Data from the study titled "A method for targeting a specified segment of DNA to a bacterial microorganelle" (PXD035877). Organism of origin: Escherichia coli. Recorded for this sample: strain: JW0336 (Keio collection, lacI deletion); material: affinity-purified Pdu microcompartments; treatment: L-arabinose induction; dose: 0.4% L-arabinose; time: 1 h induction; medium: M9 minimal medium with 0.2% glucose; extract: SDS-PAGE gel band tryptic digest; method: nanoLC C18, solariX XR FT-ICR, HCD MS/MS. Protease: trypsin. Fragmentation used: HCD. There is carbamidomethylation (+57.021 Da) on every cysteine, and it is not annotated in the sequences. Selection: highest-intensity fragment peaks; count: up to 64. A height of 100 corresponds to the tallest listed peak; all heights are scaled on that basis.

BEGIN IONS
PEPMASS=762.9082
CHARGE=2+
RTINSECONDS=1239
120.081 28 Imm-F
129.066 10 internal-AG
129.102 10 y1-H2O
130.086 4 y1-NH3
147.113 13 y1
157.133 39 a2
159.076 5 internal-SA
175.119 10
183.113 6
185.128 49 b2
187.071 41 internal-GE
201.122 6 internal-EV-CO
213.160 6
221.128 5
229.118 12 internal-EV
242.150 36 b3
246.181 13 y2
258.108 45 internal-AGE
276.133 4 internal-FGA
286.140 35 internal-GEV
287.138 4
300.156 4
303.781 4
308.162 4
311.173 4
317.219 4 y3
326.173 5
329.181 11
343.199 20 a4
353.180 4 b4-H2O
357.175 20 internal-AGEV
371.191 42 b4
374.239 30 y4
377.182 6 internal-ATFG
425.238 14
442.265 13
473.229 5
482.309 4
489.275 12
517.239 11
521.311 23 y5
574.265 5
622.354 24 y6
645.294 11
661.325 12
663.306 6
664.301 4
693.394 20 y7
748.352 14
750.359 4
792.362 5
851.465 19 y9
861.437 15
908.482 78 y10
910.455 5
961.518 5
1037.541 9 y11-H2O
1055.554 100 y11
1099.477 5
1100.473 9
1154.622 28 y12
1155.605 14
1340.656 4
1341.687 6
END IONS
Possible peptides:
  LAGEVFGSAATFGAVK | 99%
Chemical formula: C70H109N17O21; Share of listed intensity explained: 76%; Backbone bonds with an ion: 13 of 15; From protein: 3-dehydroquinate dehydratase (aroD, Q8X5X7); Position in protein: 214-229; Observed mass: 1523.802 Da